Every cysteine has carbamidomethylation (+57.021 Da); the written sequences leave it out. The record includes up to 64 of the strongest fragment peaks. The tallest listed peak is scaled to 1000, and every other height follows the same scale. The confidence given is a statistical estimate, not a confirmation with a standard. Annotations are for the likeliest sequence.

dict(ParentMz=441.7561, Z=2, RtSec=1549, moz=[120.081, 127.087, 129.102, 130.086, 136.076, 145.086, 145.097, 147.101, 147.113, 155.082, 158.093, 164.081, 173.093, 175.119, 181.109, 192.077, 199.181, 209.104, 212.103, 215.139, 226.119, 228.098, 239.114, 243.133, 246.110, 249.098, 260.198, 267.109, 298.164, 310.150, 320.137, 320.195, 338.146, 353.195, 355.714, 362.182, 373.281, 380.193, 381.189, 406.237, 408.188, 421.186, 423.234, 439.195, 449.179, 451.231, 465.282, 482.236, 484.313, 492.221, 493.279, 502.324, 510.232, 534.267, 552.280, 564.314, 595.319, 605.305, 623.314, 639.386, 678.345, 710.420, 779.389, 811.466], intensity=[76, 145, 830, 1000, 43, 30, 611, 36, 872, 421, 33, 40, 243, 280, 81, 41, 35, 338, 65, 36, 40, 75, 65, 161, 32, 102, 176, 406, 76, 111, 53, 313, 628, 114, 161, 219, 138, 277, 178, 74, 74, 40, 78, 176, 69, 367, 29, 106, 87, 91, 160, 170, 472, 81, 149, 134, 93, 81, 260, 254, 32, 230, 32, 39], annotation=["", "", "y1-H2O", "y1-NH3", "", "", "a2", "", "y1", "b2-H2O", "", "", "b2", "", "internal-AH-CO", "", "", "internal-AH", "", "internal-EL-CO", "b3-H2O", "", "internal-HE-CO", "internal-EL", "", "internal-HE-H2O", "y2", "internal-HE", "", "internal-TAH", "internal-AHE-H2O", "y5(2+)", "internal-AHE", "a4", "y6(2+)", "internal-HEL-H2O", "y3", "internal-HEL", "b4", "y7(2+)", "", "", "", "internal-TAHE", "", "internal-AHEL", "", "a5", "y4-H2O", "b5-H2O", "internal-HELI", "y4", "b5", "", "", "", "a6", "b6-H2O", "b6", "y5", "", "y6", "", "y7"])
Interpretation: ATAHELIK (firm, 99%)
Formula: C39H67N11O12; Intensity explained: 86%; Bond coverage: 7 of 7; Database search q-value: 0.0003; Neutral mass: 881.498 Da; Order not shown by the fragments: none

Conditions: Proteins were subjected to digestion with trypsin. Instrument: Q Exactive (fragmentation by HCD).